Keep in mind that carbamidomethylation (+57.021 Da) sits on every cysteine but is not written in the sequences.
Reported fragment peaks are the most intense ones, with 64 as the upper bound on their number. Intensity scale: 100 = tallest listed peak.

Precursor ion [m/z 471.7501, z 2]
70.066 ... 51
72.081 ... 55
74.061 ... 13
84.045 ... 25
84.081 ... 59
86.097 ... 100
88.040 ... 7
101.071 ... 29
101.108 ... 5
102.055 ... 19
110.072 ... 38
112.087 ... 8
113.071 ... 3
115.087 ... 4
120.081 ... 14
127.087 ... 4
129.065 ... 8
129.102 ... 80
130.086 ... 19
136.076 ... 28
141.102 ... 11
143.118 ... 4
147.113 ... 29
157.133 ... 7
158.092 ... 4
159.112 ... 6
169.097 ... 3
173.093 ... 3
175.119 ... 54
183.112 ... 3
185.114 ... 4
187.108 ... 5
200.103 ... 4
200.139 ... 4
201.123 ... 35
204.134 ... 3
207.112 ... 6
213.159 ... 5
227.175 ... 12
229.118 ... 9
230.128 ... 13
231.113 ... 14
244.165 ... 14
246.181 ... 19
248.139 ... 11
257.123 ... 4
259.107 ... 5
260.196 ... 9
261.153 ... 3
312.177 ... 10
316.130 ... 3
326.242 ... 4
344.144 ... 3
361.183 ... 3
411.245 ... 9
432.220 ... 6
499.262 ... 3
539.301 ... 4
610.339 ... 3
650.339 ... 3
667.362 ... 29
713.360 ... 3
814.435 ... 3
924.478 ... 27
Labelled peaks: imm(V) 72.081, imm(Q-NH3) 84.045, a1 101.071, imm(H) 110.072, imm(R-NH3) 112.087, imm(F) 120.081, y1-NH3 158.092, y1 175.119, a2 248.139, int. GAQ 257.123, b2-NH3 259.107, y2 312.177, b3-NH3 316.130, y3 411.245, y4 539.301, y5 610.339, y6-NH3 650.339, y6 667.362, y7 814.435
Top hit: QFGAQVHR - 99%
Mods: none; Molecular formula: C41H63N15O11; Explained intensity: 31%; Bond coverage: 7 of 7; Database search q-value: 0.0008; Neutral mass: 941.486 Da

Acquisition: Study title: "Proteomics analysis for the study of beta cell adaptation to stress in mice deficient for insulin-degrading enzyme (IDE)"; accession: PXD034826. Sample source (organism): Mus musculus. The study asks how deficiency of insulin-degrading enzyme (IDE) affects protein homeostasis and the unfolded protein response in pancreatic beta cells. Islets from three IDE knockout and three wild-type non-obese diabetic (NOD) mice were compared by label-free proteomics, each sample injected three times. Sample conditions: strain: NOD; material: pancreatic islets. The proteins had been digested by trypsin. The instrument was timsTOF. Fragment peaks have been charge-reduced to 1+ wherever their charge could be determined.